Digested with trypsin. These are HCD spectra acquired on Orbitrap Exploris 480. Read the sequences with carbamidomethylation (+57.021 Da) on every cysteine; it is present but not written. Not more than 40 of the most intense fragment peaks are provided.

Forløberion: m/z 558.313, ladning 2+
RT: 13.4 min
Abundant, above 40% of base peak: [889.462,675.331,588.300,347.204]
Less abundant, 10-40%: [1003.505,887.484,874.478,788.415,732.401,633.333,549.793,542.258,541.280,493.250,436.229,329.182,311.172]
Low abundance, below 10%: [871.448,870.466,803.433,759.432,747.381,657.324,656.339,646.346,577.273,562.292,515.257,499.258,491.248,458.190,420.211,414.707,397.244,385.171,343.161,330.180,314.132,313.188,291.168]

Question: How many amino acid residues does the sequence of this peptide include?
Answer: 12 amino acid residues.

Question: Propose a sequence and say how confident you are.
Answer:
#1 LQAAVAAASTGR (prob. 99%)

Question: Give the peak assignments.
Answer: y10 at 874.478, precursor-17(2+) at 549.793, y11-17(2+) at 493.250, y7 at 633.333, y8 at 732.401, b3 at 313.188, y9 at 803.433, y6 at 562.292

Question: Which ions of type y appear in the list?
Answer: y6, y7, y8, y9 and y10.